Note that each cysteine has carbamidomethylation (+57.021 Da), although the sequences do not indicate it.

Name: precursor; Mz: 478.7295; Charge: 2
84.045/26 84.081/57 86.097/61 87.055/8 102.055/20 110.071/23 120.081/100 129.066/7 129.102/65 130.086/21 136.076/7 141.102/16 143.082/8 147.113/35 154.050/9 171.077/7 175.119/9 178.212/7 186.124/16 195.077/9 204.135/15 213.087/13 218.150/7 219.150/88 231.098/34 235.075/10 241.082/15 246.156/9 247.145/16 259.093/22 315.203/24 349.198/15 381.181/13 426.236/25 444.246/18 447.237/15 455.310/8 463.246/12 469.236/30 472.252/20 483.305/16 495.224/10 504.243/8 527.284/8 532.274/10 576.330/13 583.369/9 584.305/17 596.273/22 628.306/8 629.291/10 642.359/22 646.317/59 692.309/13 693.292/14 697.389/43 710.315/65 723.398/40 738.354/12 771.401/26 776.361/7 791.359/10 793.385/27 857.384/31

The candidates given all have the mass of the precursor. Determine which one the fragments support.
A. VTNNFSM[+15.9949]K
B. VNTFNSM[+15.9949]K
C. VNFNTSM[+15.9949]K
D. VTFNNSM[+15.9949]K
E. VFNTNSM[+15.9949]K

Best fit: E

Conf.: 0.99
Fragment ions:
ion	m/z
immonium F	120.08
a2	219.15
y6	710.32
y1-H2O	129.10
y6-CH4SO	646.32
immonium K-NH3	84.08
y1	147.11
y7	857.38
y7-CH4SO	793.39
y5	596.27
y1-NH3	130.09
b2	247.15
y6-NH3	693.29
y3	381.18
y6-H2O	692.31
y4	495.22
y5-CH4SO	532.27
immonium N	87.06